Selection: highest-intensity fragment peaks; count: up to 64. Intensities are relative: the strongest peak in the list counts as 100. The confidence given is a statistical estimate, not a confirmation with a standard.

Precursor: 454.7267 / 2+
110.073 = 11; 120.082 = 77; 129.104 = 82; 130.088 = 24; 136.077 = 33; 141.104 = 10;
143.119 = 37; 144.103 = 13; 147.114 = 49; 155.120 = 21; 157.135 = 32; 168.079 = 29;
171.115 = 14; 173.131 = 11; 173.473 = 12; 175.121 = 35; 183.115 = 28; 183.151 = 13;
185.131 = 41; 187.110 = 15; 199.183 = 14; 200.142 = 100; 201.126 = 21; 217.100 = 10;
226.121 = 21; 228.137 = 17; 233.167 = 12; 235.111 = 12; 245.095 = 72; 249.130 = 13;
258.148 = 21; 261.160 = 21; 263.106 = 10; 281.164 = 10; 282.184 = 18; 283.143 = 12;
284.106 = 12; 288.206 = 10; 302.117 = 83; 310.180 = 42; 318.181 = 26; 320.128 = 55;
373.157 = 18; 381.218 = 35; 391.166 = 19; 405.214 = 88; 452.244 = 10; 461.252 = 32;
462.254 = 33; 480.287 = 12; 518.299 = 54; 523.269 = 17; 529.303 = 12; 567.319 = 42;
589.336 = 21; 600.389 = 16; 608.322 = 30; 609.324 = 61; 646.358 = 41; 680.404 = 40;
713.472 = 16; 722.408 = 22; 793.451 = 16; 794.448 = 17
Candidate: (fo)-FSGAISGNK
Probability correct: 0.90
Elemental formula: C39H61N11O14
Calculated monoisotopic mass: 907.4399 Da
Explained intensity: 42%
Bonds covered: 7 of 8
Residues the ladder does not order: F1-S2
Annotated peaks:
120.082: imm F
129.104: y1-H2O
130.088: y1-NH3
147.114: y1
235.111: a2
245.095: b2-H2O
258.148: internal ISG
261.160: y2
263.106: b2
302.117: b3-H2O
318.181: y3
320.128: b3
373.157: b4-H2O
391.166: b4
405.214: y4
518.299: y5
589.336: y6
646.358: y7

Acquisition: The sample comes from Sus scrofa. Recorded for this sample: material: small intestinal submucosa; treatment: decellularized (commercial). The proteins underwent trypsin digestion. What were the spectra measured on? Orbitrap Fusion.